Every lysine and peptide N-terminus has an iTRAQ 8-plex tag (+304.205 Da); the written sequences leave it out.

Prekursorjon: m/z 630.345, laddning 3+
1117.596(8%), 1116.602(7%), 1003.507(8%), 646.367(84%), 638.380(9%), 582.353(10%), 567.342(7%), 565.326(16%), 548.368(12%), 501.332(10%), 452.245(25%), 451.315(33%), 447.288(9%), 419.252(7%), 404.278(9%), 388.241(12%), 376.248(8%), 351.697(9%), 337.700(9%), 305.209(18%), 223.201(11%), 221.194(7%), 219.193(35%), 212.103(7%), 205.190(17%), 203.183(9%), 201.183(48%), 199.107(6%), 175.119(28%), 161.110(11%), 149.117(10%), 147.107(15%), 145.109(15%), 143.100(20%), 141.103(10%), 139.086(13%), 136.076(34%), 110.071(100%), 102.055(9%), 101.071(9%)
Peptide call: M(ox)IHALELDPNLFR (prob. 99%)
Modifications: oxidation on M1; Calculated mass: 1888.0184 Da; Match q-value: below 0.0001
Peak labels: 110.07 (imm(H)), 646.37 (y5), 175.12 (y1), 452.25 (b1), 305.21 (intact tag), 565.33 (b2), 501.33 (b2-CH4SO), 102.06 (imm(E)), 351.70 (b3++), 1003.51 (y8), 1117.60 (y9 isotope), 1116.60 (y9)

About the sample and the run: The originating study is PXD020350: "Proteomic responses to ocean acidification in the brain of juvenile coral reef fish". Organism: Acanthochromis polyacanthus. Recorded for this sample: material: whole brain; time: juvenile, 5 weeks old; extract: protein, tryptic peptides, SCX fractionated; mixed channels: control and elevated CO2 (short-term, long-term, inter-generational) for sensitive and tolerant parental phenotypes. The protease here was trypsin. What were the spectra measured on? Q Exactive HF.